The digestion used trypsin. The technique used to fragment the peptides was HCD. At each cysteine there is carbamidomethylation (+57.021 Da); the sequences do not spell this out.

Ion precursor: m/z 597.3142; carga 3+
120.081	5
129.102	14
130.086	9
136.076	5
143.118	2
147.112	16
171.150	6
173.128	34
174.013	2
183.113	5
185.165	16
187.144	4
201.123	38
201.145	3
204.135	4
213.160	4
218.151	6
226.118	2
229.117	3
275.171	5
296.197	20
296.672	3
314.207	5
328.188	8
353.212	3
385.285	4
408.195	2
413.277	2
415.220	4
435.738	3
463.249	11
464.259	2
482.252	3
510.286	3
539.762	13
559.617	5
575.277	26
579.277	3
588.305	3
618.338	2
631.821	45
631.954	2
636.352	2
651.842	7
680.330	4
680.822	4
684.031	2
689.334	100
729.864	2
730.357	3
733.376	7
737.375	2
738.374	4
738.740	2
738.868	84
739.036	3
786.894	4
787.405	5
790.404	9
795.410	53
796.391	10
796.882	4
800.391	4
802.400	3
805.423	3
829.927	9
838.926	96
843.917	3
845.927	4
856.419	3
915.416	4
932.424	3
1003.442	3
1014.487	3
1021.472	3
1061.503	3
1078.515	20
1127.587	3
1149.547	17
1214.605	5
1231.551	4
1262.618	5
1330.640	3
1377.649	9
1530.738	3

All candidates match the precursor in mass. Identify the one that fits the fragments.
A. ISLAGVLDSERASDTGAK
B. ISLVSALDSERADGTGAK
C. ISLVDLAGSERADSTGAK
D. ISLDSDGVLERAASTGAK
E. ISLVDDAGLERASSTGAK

ISLVDLAGSERADSTGAK, candidate C.

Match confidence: firm, 99%
Peaks accounted for: 129.102 is y1-H2O+ | 130.086 is y1-NH3+ | 147.112 is y1+ | 173.128 is a2+ | 183.113 is b2-H2O+ | 185.165 is int(LV-CO) | 201.123 is b2+ | 213.160 is int(LV) | 218.151 is y2+ | 229.117 is int(DL) | 275.171 is y3+ | 296.197 is b3-H2O+ | 314.207 is b3+ | 328.188 is int(LVD) | 413.277 is b4+ | 415.220 is int(SLVD) | 463.249 is y5+ | 510.286 is b5-H2O+ | 539.762 is y11++ | 559.617 is y17+++ | 575.277 is y12++ | 631.821 is y13++ | 680.330 is y14-H2O++ | 680.822 is y14-NH3++ | 689.334 is y14++ | 729.864 is y15-H2O++ | 730.357 is y15-NH3++ | 738.868 is y15++ | 786.894 is b16++ | 787.405 is y8-H2O+ | 795.410 is y16++ | 805.423 is y8+ | 829.927 is y17-H2O++ | 838.926 is y17++ | 1078.515 is y11+ | 1149.547 is y12+ | 1262.618 is y13+ | 1377.649 is y14+